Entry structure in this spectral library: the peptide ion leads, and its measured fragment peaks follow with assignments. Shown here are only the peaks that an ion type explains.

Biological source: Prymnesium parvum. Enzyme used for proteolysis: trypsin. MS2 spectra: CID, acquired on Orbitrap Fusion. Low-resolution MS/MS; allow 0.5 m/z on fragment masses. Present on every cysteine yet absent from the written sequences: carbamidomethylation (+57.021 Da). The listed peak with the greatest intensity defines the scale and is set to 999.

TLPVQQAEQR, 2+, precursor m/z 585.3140
-----
478.26, 999 <y8(2+)>
955.59, 216 <y8>
576.30, 207 <parent-H2O(2+)>
187.20, 61 <a2>
215.17, 53 <b2>
411.24, 50 <b4>
503.26, 40 <y4>
303.19, 32 <y2>
759.32, 30 <y6>
631.42, 28 <y5>
175.13, 18 <y1>
-----
P(correct): 0.99

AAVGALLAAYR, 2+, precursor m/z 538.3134
-----
480.24, 999 <y4>
409.22, 767 <y3>
596.42, 692 <b7>
338.21, 642 <y2>
593.37, 615 <y5>
483.31, 549 <b6>
467.49, 522 <y9(2+)>
667.40, 517 <b8>
738.47, 436 <b9>
706.44, 384 <y6>
834.54, 381 <y8>
370.27, 261 <b5>
481.23, 251 <y4 M+1>
835.52, 224 <y8 M+1>
597.42, 214 <b7 M+1>
668.38, 195 <b8 M+1>
594.36, 163 <y5 M+1>
410.24, 150 <y3 M+1>
739.39, 148 <b9 M+1>
242.20, 133 <b3>
484.30, 130 <b6 M+1>
707.43, 126 <y6 M+1>
901.52, 120 <b10>
777.45, 114 <y7>
529.30, 101 <parent-H2O(2+)>
271.14, 89 <a4>
568.37, 87 <a7>
342.22, 70 <a5>
175.17, 68 <y1>
455.29, 66 <a6>
933.67, 59 <y9>
299.21, 50 <b4>
639.47, 43 <a8>
371.12, 37 <b5 M+1>
578.29, 35 <b7-H2O>
873.51, 30 <a10>
778.45, 29 <y7 M+1>
902.32, 27 <b10 M+1>
392.21, 24 <y3-NH3>
-----
P(correct): 0.99